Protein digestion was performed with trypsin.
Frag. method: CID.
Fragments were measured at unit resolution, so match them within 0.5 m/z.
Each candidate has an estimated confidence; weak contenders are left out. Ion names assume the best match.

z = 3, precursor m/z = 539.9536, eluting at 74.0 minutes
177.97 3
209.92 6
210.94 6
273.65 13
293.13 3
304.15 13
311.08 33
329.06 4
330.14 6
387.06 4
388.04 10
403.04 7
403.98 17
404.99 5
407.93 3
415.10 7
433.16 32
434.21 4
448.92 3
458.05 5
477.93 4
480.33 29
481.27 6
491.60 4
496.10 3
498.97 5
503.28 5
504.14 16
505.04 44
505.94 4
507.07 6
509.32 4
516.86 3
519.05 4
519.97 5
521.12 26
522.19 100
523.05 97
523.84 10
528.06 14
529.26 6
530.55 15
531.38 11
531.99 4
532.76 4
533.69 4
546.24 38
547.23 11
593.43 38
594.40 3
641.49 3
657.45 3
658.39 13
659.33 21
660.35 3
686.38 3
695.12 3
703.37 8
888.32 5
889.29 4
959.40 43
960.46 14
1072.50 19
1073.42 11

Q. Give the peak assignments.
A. y2 +ER (304.15), y3 +E (433.16), y4 +L (546.24), y5 +I (659.33), y12^2 (703.37), b6 (658.39), b8 +DD (888.32), b9 +A (959.40), b9^2 (480.33), b10 +I (1072.50), b11^2 +L (593.43), y4^2 or b5^2 (273.65), y3 13C (434.21), y4 13C (547.23), y5 13C (660.35)

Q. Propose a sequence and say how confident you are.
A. VLNFAIDDAILEER (prob. 99%)